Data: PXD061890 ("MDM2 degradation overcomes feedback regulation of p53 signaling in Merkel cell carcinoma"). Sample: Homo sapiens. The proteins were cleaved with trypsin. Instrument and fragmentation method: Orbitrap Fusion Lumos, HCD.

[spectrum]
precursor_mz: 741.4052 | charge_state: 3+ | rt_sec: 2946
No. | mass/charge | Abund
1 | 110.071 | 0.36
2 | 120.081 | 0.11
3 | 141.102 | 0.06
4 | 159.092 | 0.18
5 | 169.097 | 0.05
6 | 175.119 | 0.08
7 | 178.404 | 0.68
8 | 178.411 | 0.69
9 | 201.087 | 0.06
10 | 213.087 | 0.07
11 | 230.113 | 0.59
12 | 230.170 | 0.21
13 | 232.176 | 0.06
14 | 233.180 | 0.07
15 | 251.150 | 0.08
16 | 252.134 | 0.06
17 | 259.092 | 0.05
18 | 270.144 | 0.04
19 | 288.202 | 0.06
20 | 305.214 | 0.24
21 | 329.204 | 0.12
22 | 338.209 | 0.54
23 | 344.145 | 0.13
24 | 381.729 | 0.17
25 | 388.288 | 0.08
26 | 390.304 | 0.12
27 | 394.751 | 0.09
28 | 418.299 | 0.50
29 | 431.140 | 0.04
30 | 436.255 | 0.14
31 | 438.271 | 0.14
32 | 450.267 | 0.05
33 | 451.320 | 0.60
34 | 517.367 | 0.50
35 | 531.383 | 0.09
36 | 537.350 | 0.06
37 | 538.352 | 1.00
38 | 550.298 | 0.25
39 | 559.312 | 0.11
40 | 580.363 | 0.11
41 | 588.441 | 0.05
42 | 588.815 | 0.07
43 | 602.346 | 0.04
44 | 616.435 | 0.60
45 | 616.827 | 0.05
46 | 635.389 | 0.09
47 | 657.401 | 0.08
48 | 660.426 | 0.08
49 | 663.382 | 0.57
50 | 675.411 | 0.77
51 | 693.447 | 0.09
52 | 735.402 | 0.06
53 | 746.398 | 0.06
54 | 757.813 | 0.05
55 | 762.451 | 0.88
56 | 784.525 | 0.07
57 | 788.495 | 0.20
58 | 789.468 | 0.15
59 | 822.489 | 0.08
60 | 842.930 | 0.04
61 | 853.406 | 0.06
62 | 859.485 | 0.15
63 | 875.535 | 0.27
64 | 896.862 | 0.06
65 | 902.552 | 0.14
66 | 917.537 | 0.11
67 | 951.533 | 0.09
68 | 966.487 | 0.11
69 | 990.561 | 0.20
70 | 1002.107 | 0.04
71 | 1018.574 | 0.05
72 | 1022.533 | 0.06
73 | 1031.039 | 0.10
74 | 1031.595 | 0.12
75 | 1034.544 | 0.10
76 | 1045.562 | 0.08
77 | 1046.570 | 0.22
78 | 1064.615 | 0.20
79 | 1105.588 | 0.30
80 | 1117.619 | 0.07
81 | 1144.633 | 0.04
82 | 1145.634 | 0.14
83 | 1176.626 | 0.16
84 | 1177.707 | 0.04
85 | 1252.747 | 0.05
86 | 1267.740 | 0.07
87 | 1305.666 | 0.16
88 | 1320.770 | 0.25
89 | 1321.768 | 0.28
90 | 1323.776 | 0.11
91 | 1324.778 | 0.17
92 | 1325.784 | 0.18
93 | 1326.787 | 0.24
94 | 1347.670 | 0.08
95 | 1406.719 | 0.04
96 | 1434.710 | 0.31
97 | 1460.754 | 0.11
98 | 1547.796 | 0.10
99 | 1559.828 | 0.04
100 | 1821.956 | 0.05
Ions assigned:
* 451.320 = y1 +K[+304.2071]
* 538.352 = y2 +S
* 675.411 = y3 +H
* 338.209 = y3++
* 788.495 = y4 +I
* 394.751 = y4++
* 917.537 = y5 +E
* 1117.619 = y7 +AE
* 559.312 = y7++
* 616.827 = y8++ +D
* 1347.670 = y9 +D
* 1460.754 = y10 +L
* 1559.828 = y11 +V
* 436.255 = b1 +[+304.2071]-M
* 550.298 = b2 +N
* 663.382 = b3 +L
* 762.451 = b4 +V
* 875.535 = b5 +L
* 990.561 = b6 +D
* 1105.588 = b7 +D
* 1176.626 = b8 +A
* 1305.666 = b9 +E
* 1434.710 = b10 +E
* 1547.796 = b11 +I
* 842.930 = b12++ +H
* 657.401 = y3-H2O
* 329.204 = y3-H2O++
* 450.267 = y5-H2O++
* 635.389 = a3
* 1406.719 = a10
* 735.402 = prec-H2O+++
* 201.087 = internal AE
* 251.150 = internal IH
* 259.092 = internal EE
* 344.145 = internal LDD
* 431.140 = internal DDAE
* 110.071 = imm(H)
* 305.214 = tag ion
Best hit: [+304.2071]-MNLVLDDAEEIHSK[+304.2071] (confident)
Chemical formula: C84[13C]14H162N20[15N]4O31S; Theoretical neutral mass: 2221.1910 Da; Precursor mass error: +1.3 ppm; Intensity explained: 48%; Backbone bonds with an ion: 13 of 13; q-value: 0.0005; Specificity: one end was not made by the enzyme; Order not fixed by the main ion series: none